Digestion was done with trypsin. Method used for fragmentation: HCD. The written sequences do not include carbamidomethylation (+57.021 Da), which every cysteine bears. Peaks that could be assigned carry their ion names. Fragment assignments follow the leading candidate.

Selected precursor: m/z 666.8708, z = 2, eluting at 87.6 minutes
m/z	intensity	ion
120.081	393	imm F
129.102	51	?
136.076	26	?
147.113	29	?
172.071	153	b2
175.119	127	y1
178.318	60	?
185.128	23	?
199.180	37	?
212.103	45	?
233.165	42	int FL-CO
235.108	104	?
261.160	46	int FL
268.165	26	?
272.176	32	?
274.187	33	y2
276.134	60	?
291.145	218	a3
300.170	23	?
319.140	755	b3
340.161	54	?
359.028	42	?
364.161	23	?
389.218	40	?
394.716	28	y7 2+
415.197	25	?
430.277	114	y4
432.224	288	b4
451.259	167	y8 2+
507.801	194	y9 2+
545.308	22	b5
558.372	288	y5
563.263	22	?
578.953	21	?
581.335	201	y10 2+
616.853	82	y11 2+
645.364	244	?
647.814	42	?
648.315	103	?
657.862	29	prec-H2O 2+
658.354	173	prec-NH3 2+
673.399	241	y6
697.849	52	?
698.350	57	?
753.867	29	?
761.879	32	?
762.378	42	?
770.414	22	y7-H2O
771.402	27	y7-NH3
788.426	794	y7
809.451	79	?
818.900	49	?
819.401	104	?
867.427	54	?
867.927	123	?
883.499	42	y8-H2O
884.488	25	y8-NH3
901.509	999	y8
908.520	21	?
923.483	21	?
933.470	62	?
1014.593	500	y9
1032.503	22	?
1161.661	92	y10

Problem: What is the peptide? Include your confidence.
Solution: {"(+43.01)-GAFLIDDKGVVR": "85%"}

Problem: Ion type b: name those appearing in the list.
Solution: b2, b3, b4 and b5.

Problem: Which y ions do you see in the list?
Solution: y1, y2, y4, y5, y6, y7, y8, y9, y10 and y11.